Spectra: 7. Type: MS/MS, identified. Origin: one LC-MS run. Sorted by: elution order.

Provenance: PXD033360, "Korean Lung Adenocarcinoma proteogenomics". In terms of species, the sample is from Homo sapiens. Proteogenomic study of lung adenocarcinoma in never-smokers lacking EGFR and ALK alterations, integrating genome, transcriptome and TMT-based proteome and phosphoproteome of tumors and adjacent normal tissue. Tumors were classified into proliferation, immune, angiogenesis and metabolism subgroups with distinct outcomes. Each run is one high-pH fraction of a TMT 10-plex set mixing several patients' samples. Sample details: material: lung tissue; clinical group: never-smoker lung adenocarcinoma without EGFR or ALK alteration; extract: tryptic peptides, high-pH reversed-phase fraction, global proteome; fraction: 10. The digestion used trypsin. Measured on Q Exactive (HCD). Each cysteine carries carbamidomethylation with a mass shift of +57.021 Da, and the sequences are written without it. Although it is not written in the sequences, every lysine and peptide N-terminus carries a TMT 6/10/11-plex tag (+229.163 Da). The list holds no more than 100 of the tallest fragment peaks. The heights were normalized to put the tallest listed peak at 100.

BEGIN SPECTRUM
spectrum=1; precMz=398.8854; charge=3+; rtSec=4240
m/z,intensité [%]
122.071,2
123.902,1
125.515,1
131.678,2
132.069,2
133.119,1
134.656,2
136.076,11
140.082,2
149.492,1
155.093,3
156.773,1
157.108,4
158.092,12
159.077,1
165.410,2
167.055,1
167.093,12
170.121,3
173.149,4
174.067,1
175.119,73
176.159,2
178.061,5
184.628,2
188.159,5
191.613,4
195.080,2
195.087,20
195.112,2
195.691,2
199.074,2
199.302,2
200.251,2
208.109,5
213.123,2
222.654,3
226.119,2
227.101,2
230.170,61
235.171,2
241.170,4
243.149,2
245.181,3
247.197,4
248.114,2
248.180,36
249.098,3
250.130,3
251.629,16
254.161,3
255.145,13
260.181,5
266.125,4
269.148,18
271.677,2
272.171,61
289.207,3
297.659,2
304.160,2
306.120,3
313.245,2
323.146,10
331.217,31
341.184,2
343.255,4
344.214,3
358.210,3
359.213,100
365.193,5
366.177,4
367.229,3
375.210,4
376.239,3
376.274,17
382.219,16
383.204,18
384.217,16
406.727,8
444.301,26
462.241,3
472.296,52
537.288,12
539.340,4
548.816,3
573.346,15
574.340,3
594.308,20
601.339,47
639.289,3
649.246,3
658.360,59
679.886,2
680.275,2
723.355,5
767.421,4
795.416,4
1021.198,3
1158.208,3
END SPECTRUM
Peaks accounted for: y(1) at 175.119, y(2) at 272.171, y(4) at 537.288, y(4) 2+ at 269.148, y(5) at 594.308, y(5) 2+ at 297.659, y(6) at 723.355, b(1) at 359.213, b(2) at 472.296, b(3) at 601.339, b(4) at 658.360, b(5) at 795.416, b(6) 2+ at 462.241, y(1)-H2O at 157.108, y(1)-NH3 at 158.092, y(2)-H2O at 254.161, y(2)-NH3 at 255.145, y(3)-H2O at 382.219, y(3)-NH3 at 383.204, a(1) at 331.217, a(2) at 444.301, a(3) at 573.346, a(5) at 767.421, internal GH-CO at 167.093, internal GH at 195.087, internal QP at 226.119, internal HQ at 266.125, internal GHQ at 323.146, intact tag at 230.170
Putative IDs:
1. EIQ(+0.98)GHQPR: 99%
Modified residues: deamidation on Q3; From protein: Spectrin beta chain, non-erythrocytic 1 (SPTBN1, Q01082)

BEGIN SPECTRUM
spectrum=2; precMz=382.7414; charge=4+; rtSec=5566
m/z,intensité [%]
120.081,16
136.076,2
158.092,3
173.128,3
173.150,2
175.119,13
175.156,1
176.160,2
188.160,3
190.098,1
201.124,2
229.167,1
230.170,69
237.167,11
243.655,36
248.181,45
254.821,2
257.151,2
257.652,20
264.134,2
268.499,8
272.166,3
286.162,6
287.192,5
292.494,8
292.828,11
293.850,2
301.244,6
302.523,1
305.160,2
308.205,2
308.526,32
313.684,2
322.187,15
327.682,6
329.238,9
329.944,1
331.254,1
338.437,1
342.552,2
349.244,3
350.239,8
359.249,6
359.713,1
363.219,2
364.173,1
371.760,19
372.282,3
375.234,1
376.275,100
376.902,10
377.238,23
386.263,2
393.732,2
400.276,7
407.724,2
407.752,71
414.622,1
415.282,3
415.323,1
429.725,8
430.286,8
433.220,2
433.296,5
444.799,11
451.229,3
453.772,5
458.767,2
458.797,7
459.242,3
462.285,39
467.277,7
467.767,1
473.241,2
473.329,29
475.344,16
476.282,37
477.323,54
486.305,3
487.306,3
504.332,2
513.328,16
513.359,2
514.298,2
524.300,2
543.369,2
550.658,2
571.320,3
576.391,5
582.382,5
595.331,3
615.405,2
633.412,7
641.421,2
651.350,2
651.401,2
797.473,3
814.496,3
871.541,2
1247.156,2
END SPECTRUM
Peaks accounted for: y(1) at 376.275, y(2) at 477.323, y(3) at 576.391, b(1) at 329.238, b(2) at 430.286, b(3) at 543.369, b(4) 2+ at 350.239, b(5) at 814.496, b(5) 2+ at 407.752, b(6) 2+ at 476.282, y(1)-NH3 at 359.249, b(5)-NH3 at 797.473, b(6)-H2O 2+ at 467.277, b(6)-NH3 2+ at 467.767, a(1) at 301.244, intact tag at 230.170
Putative IDs:
1. VTIRDHVTK at M+1: 99%
Modified residues: only the fixed ones; From protein: Centrosomal protein of 170 kDa (CEP170, Q5SW79)

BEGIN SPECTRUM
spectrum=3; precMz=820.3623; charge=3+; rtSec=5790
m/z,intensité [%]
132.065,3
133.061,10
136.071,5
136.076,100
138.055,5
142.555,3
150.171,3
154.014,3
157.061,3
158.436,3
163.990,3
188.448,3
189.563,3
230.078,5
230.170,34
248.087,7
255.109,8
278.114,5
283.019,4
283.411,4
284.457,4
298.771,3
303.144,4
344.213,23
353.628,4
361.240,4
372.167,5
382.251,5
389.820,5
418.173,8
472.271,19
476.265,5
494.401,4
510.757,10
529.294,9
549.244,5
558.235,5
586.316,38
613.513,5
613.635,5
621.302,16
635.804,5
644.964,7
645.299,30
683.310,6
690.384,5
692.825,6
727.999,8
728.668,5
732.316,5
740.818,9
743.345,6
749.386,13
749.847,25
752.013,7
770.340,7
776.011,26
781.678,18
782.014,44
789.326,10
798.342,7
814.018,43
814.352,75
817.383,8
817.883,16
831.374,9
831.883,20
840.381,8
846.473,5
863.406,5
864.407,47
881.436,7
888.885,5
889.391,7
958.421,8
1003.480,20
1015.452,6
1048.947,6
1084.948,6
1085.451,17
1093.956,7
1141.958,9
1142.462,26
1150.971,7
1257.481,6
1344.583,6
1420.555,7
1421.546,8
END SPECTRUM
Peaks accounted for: y(1) at 133.061, y(2) at 248.087, b(1) at 344.213, b(2) at 472.271, b(3) at 529.294, b(4) at 586.316, b(5) at 749.386, b(6) at 864.407, b(7) 2+ at 510.757, b(9) 2+ at 635.804, b(11) 2+ at 692.825, b(12) 2+ at 749.847, b(13) 2+ at 831.374, y(2)-H2O at 230.078, y(11)-NH3 at 1257.481, y(12)-NH3 at 1420.555, b(7)-NH3 at 1003.480, b(15)-NH3 2+ at 958.421, b(16)-NH3 2+ at 1015.452, prec-NH3 3+ at 814.018, internal NY at 278.114, internal NYRD at 549.244, imm Y at 136.076, intact tag at 230.170, prec-NH3 3+ isotope at 814.352, b(13) 2+ isotope at 831.883, y(12)-NH3 isotope at 1421.546
Putative IDs:
1. NQGGYDRYSGGNYRDNYDN at M+2: 99%
Modified residues: only the fixed ones; From protein: RNA-binding protein 3 (RBM3, P98179)

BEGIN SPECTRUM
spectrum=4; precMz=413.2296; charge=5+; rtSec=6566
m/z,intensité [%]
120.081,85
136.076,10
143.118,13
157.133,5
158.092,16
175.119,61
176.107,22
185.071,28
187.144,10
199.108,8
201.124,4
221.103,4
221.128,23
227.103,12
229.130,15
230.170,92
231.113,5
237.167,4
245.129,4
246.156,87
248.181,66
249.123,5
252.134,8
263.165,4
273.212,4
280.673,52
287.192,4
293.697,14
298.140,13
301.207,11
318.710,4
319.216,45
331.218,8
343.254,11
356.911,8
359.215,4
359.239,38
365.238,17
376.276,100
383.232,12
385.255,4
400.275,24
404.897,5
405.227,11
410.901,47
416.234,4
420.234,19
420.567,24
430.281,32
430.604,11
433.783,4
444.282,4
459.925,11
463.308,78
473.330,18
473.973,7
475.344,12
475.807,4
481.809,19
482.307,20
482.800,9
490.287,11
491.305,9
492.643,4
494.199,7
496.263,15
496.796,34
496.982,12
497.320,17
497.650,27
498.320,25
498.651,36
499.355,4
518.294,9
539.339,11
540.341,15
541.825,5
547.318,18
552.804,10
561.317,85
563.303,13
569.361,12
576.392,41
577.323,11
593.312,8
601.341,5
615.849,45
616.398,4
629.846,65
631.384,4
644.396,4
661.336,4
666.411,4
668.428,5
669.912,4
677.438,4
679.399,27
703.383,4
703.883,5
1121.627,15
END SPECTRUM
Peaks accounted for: y(1) at 175.119, y(2) at 246.156, y(3) at 359.239, y(4) at 430.281, b(1) at 343.254, b(2) at 499.355, b(3) 2+ at 318.710, b(4) 2+ at 383.232, b(6) 2+ at 496.796, b(7) at 1121.627, b(7) 2+ at 561.317, b(8) 2+ at 629.846, b(8) 3+ at 420.234, b(9) 2+ at 703.383, y(1)-NH3 at 158.092, y(2)-NH3 at 229.130, b(7)-NH3 2+ at 552.804, internal PEA at 298.140, imm F at 120.081, intact tag at 230.170, b(8) 3+ isotope at 420.567, b(9) 2+ isotope at 703.883
Putative IDs:
1. LRHEVQEHFPEALAR at M+1: 99%
Modified residues: only the fixed ones; From protein: Phosphatidylinositol 4,5-bisphosphate 3-kinase catalytic subunit delta isoform (PIK3CD, O00329)

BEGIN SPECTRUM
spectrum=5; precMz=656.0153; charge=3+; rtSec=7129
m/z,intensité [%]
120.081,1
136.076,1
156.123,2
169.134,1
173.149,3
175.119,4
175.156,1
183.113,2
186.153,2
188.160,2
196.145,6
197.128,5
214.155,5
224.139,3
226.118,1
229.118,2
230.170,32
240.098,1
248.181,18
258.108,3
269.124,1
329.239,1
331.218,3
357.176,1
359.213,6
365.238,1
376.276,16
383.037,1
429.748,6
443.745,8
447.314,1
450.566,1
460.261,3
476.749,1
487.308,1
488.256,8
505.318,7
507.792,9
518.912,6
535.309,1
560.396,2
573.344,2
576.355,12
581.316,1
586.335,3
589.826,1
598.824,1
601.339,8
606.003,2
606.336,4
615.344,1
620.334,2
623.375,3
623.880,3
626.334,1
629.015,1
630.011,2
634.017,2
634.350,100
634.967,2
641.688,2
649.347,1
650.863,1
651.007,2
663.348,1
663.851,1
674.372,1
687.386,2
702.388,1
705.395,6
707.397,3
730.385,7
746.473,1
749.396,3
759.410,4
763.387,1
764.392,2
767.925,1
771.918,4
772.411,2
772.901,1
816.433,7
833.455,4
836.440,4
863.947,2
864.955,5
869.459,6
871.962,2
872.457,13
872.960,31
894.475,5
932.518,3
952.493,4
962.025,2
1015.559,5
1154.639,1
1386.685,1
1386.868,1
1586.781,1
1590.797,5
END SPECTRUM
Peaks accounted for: y(1) at 376.276, y(2) at 505.318, y(3) at 576.355, y(4) at 705.395, y(5) at 833.455, y(6) at 932.518, b(1) at 359.213, b(2) at 488.256, b(3) at 601.339, b(4) at 730.385, b(5) 2+ at 443.745, y(2)-H2O at 487.308, y(4)-H2O at 687.386, y(5)-NH3 at 816.433, y(7)-CH4SO at 1015.559, b(5)-NH3 at 869.459, a(1) at 331.218, a(2) at 460.261, a(3) at 573.344, a(4) at 702.388, prec-CH4SO 3+ at 634.350, internal VQE at 357.176, intact tag at 230.170
Putative IDs:
1. EEIERM(+15.99)VQEAEK at M+1: 99%
Modified residues: oxidation on M6; From protein: Heat shock 70 kDa protein 1A (HSPA1A, P0DMV8)

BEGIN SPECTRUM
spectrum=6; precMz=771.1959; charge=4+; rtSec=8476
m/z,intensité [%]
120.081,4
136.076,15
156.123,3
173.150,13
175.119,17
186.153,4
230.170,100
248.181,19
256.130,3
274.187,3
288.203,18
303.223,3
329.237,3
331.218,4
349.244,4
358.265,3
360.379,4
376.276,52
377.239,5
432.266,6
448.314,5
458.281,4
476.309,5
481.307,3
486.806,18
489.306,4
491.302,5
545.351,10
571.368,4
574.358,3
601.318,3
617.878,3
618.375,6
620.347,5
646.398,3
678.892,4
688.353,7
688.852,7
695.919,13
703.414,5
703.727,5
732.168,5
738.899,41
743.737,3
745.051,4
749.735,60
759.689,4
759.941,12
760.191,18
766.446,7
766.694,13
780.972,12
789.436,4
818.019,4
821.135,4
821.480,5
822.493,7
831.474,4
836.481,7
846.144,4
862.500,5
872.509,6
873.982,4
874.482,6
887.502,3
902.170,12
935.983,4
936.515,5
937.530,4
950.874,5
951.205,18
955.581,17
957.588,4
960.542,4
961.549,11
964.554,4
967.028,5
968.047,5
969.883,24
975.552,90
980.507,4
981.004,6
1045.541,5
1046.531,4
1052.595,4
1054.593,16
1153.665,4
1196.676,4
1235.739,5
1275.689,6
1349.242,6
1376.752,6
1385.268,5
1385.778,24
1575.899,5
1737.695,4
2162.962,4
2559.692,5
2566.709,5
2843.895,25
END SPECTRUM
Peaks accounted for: y(1) at 376.276, y(2) at 491.302, y(3) at 620.347, y(4) 2+ at 489.306, y(6) 2+ at 574.358, y(7) 2+ at 617.878, y(9) 2+ at 695.919, y(11) 2+ at 780.972, y(12) 2+ at 862.500, y(16) 2+ at 1054.593, b(1) at 331.218, b(2) at 432.266, b(3) at 545.351, b(4) at 646.398, b(5) at 703.414, b(7) 2+ at 486.806, b(11) 2+ at 678.892, b(15) 2+ at 873.982, b(17) 2+ at 967.028, b(22) 3+ at 902.170, y(1)-H2O at 358.265, b(7)-NH3 at 955.581, a(1) at 303.223, prec-NH3 4+ at 766.446, internal PGT at 256.130, imm Y at 136.076, intact tag at 230.170, y(7) 2+ isotope at 618.375, prec-NH3 4+ isotope at 766.694, b(15) 2+ isotope at 874.482
Putative IDs:
1. TTLTGLRPGTEYGIGVSAVKEDK at M+2: 99%
Modified residues: only the fixed ones; From protein: Tenascin (TNC, P24821)

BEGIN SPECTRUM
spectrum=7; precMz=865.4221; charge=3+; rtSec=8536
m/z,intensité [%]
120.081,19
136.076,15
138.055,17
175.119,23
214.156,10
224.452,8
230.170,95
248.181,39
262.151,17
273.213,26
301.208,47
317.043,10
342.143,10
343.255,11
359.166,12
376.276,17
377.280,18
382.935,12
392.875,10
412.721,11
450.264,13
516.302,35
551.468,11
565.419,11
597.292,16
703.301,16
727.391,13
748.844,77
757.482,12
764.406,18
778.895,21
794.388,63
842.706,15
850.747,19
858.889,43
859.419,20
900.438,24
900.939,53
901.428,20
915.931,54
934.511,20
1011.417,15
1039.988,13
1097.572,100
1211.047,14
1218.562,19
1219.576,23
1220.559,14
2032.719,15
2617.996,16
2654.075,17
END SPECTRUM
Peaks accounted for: y(1) at 175.119, y(2) at 262.151, y(6) at 764.406, y(8) at 934.511, y(9) at 1097.572, y(13) 2+ at 778.895, y(16) 2+ at 900.438, b(1) at 301.208, b(3) at 516.302, b(5) at 794.388, b(9) 2+ at 597.292, b(12) 2+ at 748.844, b(14) 2+ at 858.889, y(3)-NH3 at 359.166, a(1) at 273.213, prec-NH3 3+ at 859.419, imm F at 120.081, imm Y at 136.076, intact tag at 230.170, y(16) 2+ isotope at 900.939
Putative IDs:
1. ATNYN(+0.98)AGDRSTDYGIFQINSR at M+1: 90%
Modified residues: deamidation on N5; From protein: Lysozyme C (LYZ, P61626)